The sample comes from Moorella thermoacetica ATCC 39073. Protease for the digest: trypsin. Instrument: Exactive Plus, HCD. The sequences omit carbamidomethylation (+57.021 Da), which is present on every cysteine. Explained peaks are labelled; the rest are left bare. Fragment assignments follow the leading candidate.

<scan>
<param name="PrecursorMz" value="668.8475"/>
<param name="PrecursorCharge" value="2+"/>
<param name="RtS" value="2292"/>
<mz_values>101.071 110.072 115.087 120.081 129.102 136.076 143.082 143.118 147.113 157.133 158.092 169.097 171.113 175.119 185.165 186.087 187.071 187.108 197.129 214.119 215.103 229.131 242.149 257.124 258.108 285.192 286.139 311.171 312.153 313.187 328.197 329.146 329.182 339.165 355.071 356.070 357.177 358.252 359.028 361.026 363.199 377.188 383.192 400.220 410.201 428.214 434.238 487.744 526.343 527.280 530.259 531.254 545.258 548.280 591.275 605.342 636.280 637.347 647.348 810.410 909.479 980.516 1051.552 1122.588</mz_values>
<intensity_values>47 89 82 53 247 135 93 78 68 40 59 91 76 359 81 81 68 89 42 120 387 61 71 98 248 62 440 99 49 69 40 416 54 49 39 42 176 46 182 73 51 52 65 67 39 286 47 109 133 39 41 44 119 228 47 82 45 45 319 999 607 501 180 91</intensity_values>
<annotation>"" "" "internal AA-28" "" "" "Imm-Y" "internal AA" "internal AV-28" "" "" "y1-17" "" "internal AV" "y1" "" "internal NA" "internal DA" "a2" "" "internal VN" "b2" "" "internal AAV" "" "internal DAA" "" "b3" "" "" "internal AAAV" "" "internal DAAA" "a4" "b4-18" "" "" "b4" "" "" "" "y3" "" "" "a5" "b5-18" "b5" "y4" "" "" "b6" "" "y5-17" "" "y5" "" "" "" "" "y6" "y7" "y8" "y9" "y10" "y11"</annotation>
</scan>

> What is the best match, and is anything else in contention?
VDAAAVYVNASTR
P(correct): 99%

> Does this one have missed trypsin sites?
None present.

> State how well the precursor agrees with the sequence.
By calculation the m/z is 668.8464, which means an error of +1.6 ppm.

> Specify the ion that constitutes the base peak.
You are looking at y7 at m/z 810.410, which corresponds to the last 7 residues (YVNASTR), charge 1+.